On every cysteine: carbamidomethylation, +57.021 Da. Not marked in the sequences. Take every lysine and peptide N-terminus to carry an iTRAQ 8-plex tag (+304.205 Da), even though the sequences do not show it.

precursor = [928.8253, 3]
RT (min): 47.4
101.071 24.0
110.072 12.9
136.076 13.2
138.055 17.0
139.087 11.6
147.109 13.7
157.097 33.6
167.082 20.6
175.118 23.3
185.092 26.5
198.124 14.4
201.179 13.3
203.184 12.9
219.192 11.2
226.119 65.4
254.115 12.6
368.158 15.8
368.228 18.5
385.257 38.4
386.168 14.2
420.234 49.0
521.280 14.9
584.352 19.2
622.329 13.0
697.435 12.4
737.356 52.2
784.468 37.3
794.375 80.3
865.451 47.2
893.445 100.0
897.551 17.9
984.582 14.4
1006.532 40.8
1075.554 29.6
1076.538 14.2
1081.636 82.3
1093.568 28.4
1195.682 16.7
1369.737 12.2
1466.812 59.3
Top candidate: DTTDGVLSPQPSSNPSLSLAQPLR
Reliability: almost certain
Modified residues: only the fixed ones
Monoisotopic mass: 2783.4608 Da
Error: -2.4 ppm
Intensity explained: 87%
Fragment assignments: 101.071 = imm Q; 157.097 = int. GV; 167.082 = int. SP-H2O; 175.118 = y1; 185.092 = int. SP; 198.124 = int. PQ-CO; 226.119 = int. PQ; 368.228 = y3-NH3; 385.257 = y3; 386.168 = int. PSSN; 420.234 = b1; 521.280 = b2; 584.352 = y5; 622.329 = b3; 697.435 = y6; 737.356 = b4; 784.468 = y7; 794.375 = b5; 865.451 = a6; 893.445 = b6; 897.551 = y8; 984.582 = y9; 1006.532 = b7; 1075.554 = b8-H2O; 1081.636 = y10; 1093.568 = b8; 1195.682 = y11; 1369.737 = y13; 1466.812 = y14

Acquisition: Species sampled: Capra hircus. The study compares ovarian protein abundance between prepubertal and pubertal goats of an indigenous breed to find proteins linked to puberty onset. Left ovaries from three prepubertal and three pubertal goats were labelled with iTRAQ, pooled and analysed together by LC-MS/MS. The sample: strain: Anhui white goat; material: ovary; itraq mix: prepubertal and pubertal ovaries. The peptides result from digestion with trypsin. Measurements were performed with Q Exactive HF as the instrument.